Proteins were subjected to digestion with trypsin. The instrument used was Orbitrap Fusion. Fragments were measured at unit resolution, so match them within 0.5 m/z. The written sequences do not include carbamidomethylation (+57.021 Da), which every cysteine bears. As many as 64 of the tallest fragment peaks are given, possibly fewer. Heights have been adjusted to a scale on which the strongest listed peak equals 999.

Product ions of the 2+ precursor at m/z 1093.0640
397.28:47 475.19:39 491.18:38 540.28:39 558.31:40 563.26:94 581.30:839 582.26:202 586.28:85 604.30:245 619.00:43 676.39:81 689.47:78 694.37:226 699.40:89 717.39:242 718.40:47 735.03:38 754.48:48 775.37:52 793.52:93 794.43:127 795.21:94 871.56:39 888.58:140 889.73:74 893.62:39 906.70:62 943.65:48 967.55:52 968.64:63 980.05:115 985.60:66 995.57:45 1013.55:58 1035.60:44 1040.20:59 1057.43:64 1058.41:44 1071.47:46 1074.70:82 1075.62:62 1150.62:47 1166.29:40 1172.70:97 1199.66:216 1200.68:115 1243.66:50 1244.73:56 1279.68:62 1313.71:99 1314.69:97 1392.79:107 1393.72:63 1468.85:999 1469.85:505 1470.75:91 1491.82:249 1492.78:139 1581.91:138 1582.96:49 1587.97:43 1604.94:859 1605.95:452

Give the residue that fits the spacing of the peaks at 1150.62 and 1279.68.
The residue mass of glutamate (E) is 129.04, which matches the gap of 129.06.

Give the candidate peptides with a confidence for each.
{"PETFEIPQAHEIVIPSYSK": "99%"}

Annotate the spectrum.
1468.85 y13, 1604.94 b14, 581.30 y5, 1469.85 y13+i, 1605.95 b14+i, 1491.82 b13, 604.30 b5, 717.39 b6, 694.37 y6, 582.26 y5+i, 888.58 y8-H2O, 1492.78 b13+i, 1581.91 y14, 980.05 y17^2, 1392.79 b12, 1172.70 y10, 563.26 y5-H2O, 793.52 y7, 699.40 b6-H2O, 586.28 b5-H2O, 676.39 y6-H2O, 689.47 a6, 889.73 y8-H2O+i, 985.60 a9, 1393.72 b12+i, 906.70 y8, 1279.68 b11, 1013.55 b9, 1243.66 y11, 1582.96 y14+i, 718.40 b6+i, 397.28 y3, 1150.62 b10, 995.57 b9-H2O, 1035.60 y9, 1587.97 b14-NH3, 475.19 b4, 735.03 y13^2

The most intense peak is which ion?
It is y13 at m/z 1468.85: the last 13 residues (PQAHEIVIPSYSK), charge 1+.

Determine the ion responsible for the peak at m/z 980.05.
The ion y17^2 accounts for m/z 980.05: the last 17 residues (TFEIPQAHEIVIPSYSK), charge 2+.

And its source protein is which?
SWI/SNF complex subunit SWI3 (SWI3, P32591), residues 294 to 312.